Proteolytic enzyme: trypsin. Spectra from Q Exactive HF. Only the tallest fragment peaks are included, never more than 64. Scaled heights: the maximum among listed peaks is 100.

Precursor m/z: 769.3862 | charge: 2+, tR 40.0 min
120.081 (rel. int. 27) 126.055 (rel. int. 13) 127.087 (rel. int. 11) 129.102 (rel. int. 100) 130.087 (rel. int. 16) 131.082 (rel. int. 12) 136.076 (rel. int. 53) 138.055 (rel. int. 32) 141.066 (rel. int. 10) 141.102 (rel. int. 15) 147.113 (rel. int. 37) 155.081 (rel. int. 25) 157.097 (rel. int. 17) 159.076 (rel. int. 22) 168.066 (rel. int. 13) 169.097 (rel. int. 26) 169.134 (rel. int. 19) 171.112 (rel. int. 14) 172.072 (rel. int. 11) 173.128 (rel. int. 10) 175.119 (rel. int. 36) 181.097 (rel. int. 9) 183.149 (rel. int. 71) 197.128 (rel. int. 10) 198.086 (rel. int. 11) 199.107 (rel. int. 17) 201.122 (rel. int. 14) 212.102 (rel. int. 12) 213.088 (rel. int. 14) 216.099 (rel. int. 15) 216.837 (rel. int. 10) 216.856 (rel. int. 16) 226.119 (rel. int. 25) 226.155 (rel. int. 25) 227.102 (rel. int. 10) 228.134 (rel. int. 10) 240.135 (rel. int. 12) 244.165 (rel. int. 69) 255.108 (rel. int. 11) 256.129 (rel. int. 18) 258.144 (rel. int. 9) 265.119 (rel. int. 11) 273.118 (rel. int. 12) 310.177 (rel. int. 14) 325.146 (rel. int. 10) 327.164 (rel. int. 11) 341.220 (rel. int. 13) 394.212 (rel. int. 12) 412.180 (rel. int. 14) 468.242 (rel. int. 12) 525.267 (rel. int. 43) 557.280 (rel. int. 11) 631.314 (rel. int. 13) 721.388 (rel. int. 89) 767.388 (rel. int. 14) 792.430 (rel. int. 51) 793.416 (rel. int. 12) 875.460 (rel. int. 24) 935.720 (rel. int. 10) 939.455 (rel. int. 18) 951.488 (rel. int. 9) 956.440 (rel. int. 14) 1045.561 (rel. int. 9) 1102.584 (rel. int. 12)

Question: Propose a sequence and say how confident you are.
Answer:
- VGTNGGLM(ox)APVGGTYK | secure, 99%

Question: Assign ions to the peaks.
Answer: 147.113 y1, 310.177 y2, 468.242 y4, 525.267 y5, 721.388 y7, 792.430 y8, 939.455 y9, 157.097 b2, 258.144 b3, 130.087 y1-NH3, 875.460 y9-CH4SO, 1045.561 y11-CH4SO, 1102.584 y12-CH4SO, 240.135 b3-H2O, 412.180 b5-NH3, 129.102 a2, 198.086 int. GGT-H2O, 216.099 int. GGT, 228.134 int. GGL, 255.108 int. GTN-H2O, 273.118 int. GTN, 136.076 Imm-Y

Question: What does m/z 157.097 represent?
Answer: The identity of the m/z 157.097 peak is b2: the first 2 residues (VG), charge 1+.

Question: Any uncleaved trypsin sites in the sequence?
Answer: Missed sites: 0.

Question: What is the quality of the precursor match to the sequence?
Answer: The deviation from the calculated m/z of 769.3876 is -1.8 ppm.

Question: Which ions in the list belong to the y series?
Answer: y1, y2, y4, y5, y7, y8 and y9.